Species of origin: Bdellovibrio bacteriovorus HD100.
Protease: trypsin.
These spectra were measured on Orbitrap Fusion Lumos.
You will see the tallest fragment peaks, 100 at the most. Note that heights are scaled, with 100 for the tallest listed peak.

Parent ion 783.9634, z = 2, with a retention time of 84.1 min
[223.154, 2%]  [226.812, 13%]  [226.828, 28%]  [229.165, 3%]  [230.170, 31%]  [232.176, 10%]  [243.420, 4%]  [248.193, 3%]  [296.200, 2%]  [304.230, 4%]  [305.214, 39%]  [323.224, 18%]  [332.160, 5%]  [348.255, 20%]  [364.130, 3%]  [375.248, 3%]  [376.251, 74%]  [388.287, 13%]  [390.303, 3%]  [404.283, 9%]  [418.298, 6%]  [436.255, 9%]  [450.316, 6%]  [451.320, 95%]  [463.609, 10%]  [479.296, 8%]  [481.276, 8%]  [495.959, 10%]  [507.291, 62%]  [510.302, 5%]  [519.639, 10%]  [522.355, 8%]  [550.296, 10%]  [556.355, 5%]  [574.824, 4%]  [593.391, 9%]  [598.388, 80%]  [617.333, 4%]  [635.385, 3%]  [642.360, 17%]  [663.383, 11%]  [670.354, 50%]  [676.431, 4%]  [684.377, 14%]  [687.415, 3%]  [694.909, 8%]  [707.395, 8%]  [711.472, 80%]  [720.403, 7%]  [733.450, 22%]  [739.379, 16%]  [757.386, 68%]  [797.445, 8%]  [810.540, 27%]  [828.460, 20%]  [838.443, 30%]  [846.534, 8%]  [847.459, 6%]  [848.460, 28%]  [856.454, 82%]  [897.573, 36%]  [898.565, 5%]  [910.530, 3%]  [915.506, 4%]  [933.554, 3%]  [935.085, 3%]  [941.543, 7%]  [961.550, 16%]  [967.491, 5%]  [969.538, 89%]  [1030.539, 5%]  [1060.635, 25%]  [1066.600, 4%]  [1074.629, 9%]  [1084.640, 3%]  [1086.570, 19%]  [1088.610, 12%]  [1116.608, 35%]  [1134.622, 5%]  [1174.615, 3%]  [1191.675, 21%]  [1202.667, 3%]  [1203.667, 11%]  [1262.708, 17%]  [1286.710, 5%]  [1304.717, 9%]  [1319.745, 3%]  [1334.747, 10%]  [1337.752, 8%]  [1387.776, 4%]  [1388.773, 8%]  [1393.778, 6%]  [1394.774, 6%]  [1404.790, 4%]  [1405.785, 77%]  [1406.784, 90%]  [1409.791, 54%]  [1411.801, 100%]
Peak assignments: 451.320 y1, 969.538 b6, 856.454 b5, 598.388 y2, 711.472 y3, 376.251 b1, 757.386 b4, 507.291 b2, 670.354 b3, 305.214 whole tag, 897.573 y5, 1116.608 b7, 838.443 b5-H2O, 810.540 y4, 1060.635 y6, 1191.675 y7, 348.255 a1, 828.460 a5, 642.360 a3, 739.379 b4-H2O, 1088.610 a7, 479.296 a2, 941.543 a6
ID: [TMTpro]-AMYSVLFK[TMTpro]
ID confidence: almost certain, 99%
Close rivals: -
Modifications: a TMTpro tag on the N-terminus and a TMTpro tag on K8; Calculated mass: 1565.9137 Da; Precursor error: -0.9 ppm; Explained intensity: 53%; Bonds covered: 7 of 7; Measured neutral mass: 1565.912 Da; Residues whose order the peaks leave open: none
Probably mixed in: [TMTpro]-MNIGQILETHLGM[Oxidation]AAK[TMTpro] (3+), giving 522.355 y2, 550.296 b2, 593.391 y3, 663.383 b3, 720.403 b4, 797.445 y5, 848.460 b5, 910.530 y6, 961.550 b6, 1074.629 b7, 1203.667 b8, 1304.717 b9